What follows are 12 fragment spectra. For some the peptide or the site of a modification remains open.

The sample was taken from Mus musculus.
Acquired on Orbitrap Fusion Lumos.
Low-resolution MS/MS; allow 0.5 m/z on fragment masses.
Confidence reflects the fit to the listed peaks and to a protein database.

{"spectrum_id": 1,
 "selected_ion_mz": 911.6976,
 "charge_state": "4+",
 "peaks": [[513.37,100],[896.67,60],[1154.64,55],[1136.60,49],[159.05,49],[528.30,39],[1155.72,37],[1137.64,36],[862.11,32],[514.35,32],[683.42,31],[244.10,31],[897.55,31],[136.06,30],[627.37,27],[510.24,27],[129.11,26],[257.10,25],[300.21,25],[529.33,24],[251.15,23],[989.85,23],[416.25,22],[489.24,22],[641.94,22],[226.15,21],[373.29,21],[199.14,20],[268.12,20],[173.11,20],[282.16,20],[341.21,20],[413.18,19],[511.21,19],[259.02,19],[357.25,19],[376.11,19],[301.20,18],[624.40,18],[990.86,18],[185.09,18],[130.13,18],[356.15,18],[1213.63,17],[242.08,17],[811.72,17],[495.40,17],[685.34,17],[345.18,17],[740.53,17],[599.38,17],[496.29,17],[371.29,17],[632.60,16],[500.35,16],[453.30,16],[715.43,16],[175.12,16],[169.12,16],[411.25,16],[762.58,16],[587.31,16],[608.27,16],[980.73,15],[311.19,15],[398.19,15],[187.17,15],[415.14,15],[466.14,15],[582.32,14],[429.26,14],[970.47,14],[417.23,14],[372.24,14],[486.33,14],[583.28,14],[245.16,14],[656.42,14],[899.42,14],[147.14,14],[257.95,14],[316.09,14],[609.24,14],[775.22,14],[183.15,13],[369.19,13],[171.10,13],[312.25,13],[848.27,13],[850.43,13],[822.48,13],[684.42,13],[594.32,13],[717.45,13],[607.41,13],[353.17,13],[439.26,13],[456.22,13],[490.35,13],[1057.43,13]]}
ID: none found
Observed mass: 3642.761 Da

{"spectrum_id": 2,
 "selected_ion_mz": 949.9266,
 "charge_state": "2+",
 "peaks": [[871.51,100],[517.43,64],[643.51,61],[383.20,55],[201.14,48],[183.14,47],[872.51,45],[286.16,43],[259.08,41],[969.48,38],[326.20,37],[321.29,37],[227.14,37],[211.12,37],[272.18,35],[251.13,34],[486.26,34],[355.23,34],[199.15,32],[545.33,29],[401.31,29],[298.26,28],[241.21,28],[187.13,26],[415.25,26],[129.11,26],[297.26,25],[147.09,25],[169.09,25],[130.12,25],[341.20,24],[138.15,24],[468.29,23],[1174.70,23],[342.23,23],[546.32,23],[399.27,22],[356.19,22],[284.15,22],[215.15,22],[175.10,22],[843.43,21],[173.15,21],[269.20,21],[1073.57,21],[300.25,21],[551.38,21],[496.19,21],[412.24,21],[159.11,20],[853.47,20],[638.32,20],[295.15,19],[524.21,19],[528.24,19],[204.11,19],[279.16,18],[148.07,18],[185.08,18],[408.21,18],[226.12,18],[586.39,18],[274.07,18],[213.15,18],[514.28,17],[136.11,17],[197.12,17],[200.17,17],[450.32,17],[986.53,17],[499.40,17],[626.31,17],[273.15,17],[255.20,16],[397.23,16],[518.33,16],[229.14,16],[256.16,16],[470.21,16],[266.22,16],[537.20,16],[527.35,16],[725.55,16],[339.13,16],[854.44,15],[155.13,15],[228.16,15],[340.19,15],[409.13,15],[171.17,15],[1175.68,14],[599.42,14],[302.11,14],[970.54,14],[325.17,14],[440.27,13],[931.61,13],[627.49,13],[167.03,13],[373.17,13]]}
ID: EVDGLLTSDPMGS(ph)PVSSK
Certainty: 99%
Mods: phosphorylation on S13; Theoretical neutral mass: 1897.8380 Da; Matched intensity: 32%; Source protein: Ataxin-2-like protein (Atxn2l, Q7TQH0); Observed mass: 1897.839 Da
Peak annotations: 147.09 [y(1)], 201.14 [a(2)], 211.12 [b(2)-H2O], 229.14 [b(2)], 321.29 [y(3)], 326.20 [b(3)-H2O], 383.20 [b(4)-H2O], 401.31 [b(4)], 499.40 [y(5)-H2O], 514.28 [b(5)], 517.43 [y(5)], 518.33 [y(5) iso1], 586.39 [y(6)-H3PO4], 599.42 [a(6)], 627.49 [b(6)], 643.51 [y(7)-H3PO4], 871.51 [y(9)-H3PO4], 872.51 [y(8)], 969.48 [y(9)], 970.54 [y(9) iso1], 986.53 [y(10)-H3PO4], 1073.57 [y(11)-H3PO4], 1174.70 [y(12)-H3PO4], 1175.68 [y(12)-H3PO4 iso1]

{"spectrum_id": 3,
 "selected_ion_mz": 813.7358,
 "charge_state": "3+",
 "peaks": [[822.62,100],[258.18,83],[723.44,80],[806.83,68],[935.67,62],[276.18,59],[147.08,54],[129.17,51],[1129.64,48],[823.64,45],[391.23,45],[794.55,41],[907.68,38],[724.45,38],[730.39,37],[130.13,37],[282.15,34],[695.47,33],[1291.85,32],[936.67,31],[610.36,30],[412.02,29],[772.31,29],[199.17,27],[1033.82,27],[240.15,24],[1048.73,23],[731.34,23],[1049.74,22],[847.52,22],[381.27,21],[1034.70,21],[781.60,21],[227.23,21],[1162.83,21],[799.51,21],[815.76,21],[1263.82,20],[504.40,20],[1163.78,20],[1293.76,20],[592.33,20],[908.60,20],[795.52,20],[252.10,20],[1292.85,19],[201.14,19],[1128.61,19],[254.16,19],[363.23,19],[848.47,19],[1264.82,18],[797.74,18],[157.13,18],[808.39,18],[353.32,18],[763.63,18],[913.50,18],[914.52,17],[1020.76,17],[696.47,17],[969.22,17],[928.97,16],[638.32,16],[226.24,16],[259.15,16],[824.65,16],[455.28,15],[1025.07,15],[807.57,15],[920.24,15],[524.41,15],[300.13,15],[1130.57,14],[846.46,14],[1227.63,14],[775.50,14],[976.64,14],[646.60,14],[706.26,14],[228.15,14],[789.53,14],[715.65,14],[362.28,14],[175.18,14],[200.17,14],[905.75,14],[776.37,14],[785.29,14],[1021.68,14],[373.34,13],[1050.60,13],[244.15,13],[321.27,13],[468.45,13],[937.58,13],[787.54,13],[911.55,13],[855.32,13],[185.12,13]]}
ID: KEDIEPSNHENLIVLSAPT(ph)PR
Certainty: 60%
Close rivals: KEDIEPSNHENLIVLS(ph)APTPR (confidence 35%)
Localization is not certain.
Observed mass: 2438.186 Da
Peak annotations (first sequence): 157.13 [y(1)-H2O], 175.18 [y(1)], 240.15 [b(2)-H2O], 254.16 [y(2)-H2O], 258.18 [b(2)], 373.34 [b(3)], 610.36 [y(6)-H3PO4], 695.47 [y(12)++], 799.51 [b(7)], 822.62 [y(8)-H3PO4], 823.64 [y(8)-H3PO4 iso1], 913.50 [b(8)], 935.67 [y(9)-H3PO4], 936.67 [y(9)-H3PO4 iso1], 1293.76 [b(11)]

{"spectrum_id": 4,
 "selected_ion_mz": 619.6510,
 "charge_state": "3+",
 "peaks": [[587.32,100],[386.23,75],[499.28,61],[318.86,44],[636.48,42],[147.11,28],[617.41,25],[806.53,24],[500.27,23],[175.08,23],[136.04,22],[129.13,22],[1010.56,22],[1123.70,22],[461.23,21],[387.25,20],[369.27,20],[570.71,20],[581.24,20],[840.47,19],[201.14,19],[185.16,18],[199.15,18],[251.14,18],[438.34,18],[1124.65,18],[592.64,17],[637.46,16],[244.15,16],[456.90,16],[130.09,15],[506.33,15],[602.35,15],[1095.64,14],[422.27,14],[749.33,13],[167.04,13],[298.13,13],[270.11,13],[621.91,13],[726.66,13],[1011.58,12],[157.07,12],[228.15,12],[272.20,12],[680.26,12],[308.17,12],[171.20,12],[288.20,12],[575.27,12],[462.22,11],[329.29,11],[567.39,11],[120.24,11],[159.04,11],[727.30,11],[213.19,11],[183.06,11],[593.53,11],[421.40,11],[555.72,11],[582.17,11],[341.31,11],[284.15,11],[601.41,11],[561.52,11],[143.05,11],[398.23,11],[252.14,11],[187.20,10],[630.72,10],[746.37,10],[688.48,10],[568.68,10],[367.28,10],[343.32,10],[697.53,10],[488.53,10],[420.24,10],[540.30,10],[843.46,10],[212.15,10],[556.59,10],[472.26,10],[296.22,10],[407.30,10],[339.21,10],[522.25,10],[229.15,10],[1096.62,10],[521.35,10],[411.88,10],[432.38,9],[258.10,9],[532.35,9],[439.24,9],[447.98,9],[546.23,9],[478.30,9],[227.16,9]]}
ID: RLS(ph)VEESGLGLHLGPGR
Certainty: 90%
Close rivals: RLSVEES(ph)GLGLHLGPGR (confidence 5%)
Localization is not certain.
Mods: phosphorylation on S3; Theoretical neutral mass: 1855.9306 Da; Matched intensity: 34%; Source protein: Ankyrin repeat domain-containing protein SOWAHA (Sowaha, Q8BLS7); Observed mass: 1855.931 Da
Peak annotations (first sequence): 129.13 [a(1)], 175.08 [y(1)], 270.11 [b(2)], 318.86 [y(6)++], 329.29 [y(3)], 339.21 [b(3)-H3PO4], 386.23 [y(4)], 387.25 [y(4) iso1], 438.34 [b(4)-H3PO4], 499.28 [y(5)], 500.27 [y(5) iso1], 532.35 [y(11)++], 567.39 [b(5)-H3PO4], 587.32 [prec-H3PO4+++], 636.48 [y(6)], 637.46 [y(6) iso1], 749.33 [y(7)], 806.53 [y(8)]

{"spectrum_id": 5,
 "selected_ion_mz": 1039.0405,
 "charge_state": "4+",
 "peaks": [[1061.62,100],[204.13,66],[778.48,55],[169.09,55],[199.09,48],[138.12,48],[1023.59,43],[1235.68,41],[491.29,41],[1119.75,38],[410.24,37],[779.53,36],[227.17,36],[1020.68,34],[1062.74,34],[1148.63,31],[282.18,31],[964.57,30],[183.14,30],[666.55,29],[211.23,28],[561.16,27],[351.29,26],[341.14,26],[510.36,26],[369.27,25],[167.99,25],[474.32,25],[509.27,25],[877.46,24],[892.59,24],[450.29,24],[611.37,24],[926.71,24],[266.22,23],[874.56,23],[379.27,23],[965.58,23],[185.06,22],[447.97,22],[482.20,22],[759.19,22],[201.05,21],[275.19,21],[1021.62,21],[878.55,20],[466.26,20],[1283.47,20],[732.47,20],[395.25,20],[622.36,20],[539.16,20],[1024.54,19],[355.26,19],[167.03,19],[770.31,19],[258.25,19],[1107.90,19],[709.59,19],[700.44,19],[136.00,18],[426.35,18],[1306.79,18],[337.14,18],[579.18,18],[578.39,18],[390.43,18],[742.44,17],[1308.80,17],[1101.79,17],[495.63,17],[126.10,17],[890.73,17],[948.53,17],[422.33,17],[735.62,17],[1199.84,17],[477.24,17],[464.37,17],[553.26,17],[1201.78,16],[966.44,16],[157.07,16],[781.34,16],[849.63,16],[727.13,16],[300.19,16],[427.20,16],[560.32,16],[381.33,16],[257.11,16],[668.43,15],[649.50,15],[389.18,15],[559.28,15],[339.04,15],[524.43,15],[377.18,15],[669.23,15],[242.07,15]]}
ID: no peptide assigned
Observed mass: 4152.133 Da

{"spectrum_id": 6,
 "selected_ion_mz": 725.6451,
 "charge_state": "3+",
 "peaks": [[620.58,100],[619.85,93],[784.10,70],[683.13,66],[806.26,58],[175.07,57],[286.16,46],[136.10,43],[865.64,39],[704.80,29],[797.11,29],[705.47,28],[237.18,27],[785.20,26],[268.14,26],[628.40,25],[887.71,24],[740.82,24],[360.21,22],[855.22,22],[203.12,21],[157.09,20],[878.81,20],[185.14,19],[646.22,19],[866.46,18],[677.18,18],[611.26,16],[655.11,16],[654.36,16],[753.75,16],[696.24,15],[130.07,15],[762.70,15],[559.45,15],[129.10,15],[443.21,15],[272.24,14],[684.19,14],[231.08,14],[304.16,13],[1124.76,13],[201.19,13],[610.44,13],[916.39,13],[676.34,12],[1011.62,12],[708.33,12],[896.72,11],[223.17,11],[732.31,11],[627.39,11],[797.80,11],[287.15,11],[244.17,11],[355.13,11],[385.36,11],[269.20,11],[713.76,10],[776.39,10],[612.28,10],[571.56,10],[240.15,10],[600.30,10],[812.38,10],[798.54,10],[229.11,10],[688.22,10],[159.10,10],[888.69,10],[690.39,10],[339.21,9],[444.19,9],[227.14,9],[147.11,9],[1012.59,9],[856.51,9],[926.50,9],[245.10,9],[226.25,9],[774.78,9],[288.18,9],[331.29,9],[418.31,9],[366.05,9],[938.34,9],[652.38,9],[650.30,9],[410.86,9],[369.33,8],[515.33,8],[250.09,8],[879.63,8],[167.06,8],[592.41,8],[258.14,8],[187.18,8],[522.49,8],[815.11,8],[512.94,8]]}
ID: DSTYSDTS(ph)PPAREEGVVER
Certainty: 95%
Mods: phosphorylation on S8; Theoretical neutral mass: 2173.9165 Da; Matched intensity: 23%; Source protein: Voltage-gated potassium channel KCNC4 (Kcnc4, Q8R1C0); Observed mass: 2173.913 Da
Peak annotations: 136.10 [Y immonium], 175.07 [y(1) or a(2)], 203.12 [b(2)], 286.16 [b(3)-H2O or y(2)-H2O], 304.16 [y(2) or b(3)], 559.45 [y(5)], 571.56 [y(10)++], 619.85 [y(11)++], 688.22 [y(6)], 753.75 [y(13)++], 806.26 [y(15)-H3PO4++], 855.22 [y(15)++]

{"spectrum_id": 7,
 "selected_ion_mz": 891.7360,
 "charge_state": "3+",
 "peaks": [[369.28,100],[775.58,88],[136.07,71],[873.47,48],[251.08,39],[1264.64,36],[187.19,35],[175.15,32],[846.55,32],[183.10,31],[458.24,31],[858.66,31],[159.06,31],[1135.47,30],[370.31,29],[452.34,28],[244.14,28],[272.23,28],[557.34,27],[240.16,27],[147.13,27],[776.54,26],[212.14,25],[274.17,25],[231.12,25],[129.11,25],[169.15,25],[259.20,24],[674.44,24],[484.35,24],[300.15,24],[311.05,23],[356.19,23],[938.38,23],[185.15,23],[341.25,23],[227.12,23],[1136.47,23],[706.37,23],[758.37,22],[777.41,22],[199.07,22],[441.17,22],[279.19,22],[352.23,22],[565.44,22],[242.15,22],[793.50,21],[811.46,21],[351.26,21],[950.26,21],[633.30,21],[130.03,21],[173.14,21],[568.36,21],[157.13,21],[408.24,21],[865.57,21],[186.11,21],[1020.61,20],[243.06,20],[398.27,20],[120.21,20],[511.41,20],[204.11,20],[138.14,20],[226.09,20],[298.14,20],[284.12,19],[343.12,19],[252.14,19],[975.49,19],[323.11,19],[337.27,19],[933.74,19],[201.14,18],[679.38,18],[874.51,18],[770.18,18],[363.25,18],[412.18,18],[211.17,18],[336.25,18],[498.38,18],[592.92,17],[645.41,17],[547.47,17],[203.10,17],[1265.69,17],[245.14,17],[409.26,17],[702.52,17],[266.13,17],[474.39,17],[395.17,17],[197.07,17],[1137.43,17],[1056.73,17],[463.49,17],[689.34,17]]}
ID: unknown
Observed mass: 2672.186 Da

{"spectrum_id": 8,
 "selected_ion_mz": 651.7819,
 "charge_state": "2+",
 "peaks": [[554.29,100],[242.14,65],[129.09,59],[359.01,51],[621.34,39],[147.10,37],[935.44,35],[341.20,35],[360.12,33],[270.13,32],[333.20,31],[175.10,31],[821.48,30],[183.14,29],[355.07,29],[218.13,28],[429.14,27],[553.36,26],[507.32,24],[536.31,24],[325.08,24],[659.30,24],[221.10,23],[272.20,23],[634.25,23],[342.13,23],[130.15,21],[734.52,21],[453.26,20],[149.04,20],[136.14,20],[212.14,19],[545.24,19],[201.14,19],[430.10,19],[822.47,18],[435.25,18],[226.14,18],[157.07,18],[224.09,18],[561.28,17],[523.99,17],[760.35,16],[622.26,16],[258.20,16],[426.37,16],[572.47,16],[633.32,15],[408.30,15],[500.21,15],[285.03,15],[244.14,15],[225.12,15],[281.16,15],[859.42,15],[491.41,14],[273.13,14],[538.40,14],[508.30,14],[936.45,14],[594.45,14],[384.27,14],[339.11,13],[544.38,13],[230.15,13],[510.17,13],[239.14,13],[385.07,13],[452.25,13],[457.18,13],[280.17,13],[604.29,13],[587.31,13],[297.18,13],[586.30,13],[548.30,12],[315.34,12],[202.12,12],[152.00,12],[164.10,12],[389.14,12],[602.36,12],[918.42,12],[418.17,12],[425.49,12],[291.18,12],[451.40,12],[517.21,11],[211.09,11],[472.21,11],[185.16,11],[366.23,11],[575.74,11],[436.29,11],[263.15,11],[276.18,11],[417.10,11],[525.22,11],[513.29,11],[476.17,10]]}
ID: S(ph)SLNSINSSDAK
Certainty: 55%
Close rivals: SS(ph)LNSINSSDAK (confidence 45%)
Localization is not certain.
Source protein: Dual specificity calcium/calmodulin-dependent 3',5'-cyclic nucleotide phosphodiesterase 1C (Pde1c, Q64338); Observed mass: 1301.549 Da
Peak annotations (first sequence): 129.09 [y(1)-H2O], 147.10 [y(1)], 157.07 [b(2)-H3PO4], 201.14 [y(2)-NH3], 218.13 [y(2)], 270.13 [b(3)-H3PO4], 333.20 [y(3)], 384.27 [b(4)-H3PO4], 507.32 [y(5)], 604.29 [y(6)-NH3], 621.34 [y(6)], 622.26 [y(6) iso1], 821.48 [y(8)], 822.47 [y(8) iso1], 918.42 [y(9)-NH3], 935.44 [y(9)], 936.45 [y(9) iso1]

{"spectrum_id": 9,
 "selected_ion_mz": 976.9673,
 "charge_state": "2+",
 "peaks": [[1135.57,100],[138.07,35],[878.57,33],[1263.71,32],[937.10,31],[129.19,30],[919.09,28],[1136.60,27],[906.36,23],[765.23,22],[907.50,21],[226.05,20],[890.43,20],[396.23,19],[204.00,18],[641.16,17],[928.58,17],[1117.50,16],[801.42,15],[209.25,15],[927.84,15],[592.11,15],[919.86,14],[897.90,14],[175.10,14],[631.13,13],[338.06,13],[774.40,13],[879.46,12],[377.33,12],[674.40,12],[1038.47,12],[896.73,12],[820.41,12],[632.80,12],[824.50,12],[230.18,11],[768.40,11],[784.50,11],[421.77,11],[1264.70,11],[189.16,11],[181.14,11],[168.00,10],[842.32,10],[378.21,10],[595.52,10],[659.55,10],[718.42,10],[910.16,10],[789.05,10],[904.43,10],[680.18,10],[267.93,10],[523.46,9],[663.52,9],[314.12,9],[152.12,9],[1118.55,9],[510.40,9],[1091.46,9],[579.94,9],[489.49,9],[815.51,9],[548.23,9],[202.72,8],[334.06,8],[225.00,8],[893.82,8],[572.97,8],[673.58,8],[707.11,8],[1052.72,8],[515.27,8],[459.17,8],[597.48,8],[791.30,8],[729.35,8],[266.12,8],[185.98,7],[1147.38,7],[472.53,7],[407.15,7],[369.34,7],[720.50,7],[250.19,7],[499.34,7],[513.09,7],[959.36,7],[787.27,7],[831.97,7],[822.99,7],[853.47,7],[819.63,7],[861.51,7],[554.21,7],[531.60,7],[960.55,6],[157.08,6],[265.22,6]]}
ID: KPT(ph)SPVKPMPQNTEYR
Certainty: 50%
Close rivals: KPTS(ph)PVKPMPQNTEYR (confidence 45%)
Localization is not certain.
Source protein: Adenomatous polyposis coli protein (Apc, Q61315); Observed mass: 1951.920 Da
Peak annotations (first sequence): 157.08 [y(1)-H2O], 175.10 [y(1)], 209.25 [b(2)-NH3], 226.05 [b(2)], 338.06 [y(2)], 396.23 [b(4)-H3PO4], 407.15 [b(3)], 720.50 [b(7)-H3PO4], 801.42 [b(7)-NH3], 1038.47 [y(8)], 1117.50 [y(9)-H2O], 1118.55 [y(9)-H2O iso1], 1135.57 [y(9)], 1136.60 [y(9) iso1], 1263.71 [y(10)], 1264.70 [y(10) iso1]

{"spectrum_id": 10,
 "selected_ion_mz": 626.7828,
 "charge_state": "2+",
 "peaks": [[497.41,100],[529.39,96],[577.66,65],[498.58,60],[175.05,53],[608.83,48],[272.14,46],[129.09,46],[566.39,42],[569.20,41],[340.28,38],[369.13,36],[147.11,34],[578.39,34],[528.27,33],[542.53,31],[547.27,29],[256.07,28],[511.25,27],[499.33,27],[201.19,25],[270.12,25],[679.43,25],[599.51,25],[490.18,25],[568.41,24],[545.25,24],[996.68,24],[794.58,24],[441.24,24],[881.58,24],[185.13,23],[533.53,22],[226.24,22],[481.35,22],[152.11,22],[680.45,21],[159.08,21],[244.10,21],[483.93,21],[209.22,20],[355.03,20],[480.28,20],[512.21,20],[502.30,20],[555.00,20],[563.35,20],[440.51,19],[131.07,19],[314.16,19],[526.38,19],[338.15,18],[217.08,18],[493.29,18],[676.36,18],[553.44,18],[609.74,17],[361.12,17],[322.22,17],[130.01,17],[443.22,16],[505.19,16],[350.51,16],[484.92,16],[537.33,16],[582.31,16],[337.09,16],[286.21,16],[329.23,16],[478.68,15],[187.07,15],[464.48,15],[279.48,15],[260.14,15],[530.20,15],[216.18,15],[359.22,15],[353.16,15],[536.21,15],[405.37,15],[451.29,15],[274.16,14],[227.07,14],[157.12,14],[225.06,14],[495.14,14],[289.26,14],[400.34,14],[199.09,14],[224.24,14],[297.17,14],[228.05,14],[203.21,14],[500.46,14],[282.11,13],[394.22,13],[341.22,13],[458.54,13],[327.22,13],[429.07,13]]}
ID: ASDSDLS(ph)PPRK
Certainty: 99%
Mods: phosphorylation on S7; Theoretical neutral mass: 1251.5496 Da; Matched intensity: 23%; Source protein: BUD13 homolog (Bud13, Q8R149); Observed mass: 1251.551 Da
Peak annotations: 129.09 [y(1)-H2O], 131.07 [a(2)], 147.11 [y(1)], 159.08 [b(2)], 256.07 [b(3)-H2O], 274.16 [b(3)], 340.28 [y(6)-H3PO4++], 361.12 [b(4)], 400.34 [y(3)], 497.41 [y(4)], 542.53 [y(10)-H3PO4++], 566.39 [y(5)-H3PO4], 577.66 [prec-H3PO4++], 679.43 [y(6)-H3PO4], 794.58 [y(7)-H3PO4], 881.58 [y(8)-H3PO4]

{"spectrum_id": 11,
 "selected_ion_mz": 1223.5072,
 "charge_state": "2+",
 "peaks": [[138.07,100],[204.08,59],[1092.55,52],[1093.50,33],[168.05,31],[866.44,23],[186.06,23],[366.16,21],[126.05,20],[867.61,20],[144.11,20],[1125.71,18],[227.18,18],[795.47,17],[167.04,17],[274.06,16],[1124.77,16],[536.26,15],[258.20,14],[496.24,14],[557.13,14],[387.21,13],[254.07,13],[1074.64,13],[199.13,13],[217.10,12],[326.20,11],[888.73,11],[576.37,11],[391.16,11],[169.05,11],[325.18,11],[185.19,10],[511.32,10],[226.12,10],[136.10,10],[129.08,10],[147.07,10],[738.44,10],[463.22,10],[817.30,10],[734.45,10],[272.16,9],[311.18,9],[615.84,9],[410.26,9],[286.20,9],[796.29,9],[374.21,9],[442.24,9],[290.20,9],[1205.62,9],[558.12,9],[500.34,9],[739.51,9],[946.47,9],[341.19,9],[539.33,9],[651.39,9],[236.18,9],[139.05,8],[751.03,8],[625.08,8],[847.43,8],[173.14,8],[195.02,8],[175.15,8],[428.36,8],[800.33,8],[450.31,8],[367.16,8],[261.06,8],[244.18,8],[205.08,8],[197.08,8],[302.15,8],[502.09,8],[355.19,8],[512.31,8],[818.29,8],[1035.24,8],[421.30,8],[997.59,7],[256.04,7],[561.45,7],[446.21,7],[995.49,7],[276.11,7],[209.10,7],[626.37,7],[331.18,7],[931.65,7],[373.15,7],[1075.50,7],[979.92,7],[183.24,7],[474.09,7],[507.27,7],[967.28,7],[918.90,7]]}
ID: no confident match
Observed mass: 2445.000 Da

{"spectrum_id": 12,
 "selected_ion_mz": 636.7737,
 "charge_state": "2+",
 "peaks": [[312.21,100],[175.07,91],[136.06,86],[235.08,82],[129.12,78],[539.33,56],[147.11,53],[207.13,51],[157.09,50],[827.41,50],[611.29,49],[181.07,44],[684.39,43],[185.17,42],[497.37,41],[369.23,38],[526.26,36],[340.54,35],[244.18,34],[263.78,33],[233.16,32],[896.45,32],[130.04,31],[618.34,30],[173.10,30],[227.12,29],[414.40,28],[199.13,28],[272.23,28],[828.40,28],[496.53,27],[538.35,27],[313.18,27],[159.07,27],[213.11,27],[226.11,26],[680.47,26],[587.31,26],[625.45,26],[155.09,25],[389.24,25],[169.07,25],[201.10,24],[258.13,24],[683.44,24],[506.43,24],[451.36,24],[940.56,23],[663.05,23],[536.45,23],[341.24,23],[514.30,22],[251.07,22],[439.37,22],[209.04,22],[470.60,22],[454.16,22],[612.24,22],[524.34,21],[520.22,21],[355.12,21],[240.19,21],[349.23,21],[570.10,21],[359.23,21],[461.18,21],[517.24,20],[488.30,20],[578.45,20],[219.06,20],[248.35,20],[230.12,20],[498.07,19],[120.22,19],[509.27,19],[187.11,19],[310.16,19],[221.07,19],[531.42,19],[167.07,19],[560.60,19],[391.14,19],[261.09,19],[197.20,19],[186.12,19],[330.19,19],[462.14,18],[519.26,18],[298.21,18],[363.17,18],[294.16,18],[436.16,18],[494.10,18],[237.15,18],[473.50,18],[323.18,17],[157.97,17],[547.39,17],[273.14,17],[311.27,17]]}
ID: YALFS(ph)PSDHR
Certainty: 99%
Mods: phosphorylation on S5; Theoretical neutral mass: 1271.5336 Da; Matched intensity: 21%; Source protein: DIS3-like exonuclease 2 (Dis3l2, Q8CI75); Observed mass: 1271.533 Da
Peak annotations: 120.22 [F immonium], 157.09 [y(1)-H2O], 175.07 [y(1)], 207.13 [a(2)], 235.08 [b(2)], 294.16 [y(2)-H2O], 312.21 [y(2)], 330.19 [b(3)-H2O], 514.30 [y(4)], 611.29 [y(5)], 612.24 [y(5) iso1], 827.41 [y(7)-H3PO4], 940.56 [y(8)-H3PO4]